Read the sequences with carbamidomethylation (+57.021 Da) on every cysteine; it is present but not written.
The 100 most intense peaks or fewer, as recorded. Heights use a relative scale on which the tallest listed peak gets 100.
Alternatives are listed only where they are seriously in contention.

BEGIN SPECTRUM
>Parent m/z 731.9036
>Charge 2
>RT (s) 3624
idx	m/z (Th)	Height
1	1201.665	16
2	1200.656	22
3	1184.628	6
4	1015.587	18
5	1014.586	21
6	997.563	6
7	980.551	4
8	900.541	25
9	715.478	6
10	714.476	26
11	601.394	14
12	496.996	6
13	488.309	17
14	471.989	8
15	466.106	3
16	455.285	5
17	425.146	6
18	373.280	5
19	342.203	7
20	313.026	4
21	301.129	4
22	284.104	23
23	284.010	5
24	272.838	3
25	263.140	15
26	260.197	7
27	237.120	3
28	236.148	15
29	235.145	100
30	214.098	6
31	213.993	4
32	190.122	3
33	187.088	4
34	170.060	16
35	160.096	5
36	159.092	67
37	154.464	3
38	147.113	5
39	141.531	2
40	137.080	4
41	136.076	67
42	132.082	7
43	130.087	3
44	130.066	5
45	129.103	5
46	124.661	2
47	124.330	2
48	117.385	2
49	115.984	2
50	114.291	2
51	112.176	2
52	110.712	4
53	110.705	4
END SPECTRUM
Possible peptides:
#1 YVWNGELLDIIK 0.99
PTMs: none | Protein: Polyphosphoinositide phosphatase (FIG4, Q92562) | Taxon: Homo sapiens | Measured neutral mass: 1461.793 Da | Order not shown by the fragments: Y1-V2, G5-E6
Fragment annotation: 129.10 [y_1-H2O], 130.09 [y_1-NH3], 136.08 [imm Y], 137.08 [imm Y isotope], 147.11 [y_1], 159.09 [imm W], 160.10 [imm W isotope], 235.15 [a_2], 236.15 [a_2 isotope], 260.20 [y_2], 263.14 [b_2], 301.13 [int. WN], 342.20 [int. LLD], 373.28 [y_3], 455.29 [int. LLDI], 488.31 [y_4], 601.39 [y_5], 714.48 [y_6], 715.48 [y_6 isotope], 900.54 [y_8], 997.56 [y_9-NH3], 1014.59 [y_9], 1015.59 [y_9 isotope], 1200.66 [y_10], 1201.67 [y_10 isotope]

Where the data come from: Source organism: Homo sapiens. The digestion used trypsin. Fragmentation: HCD.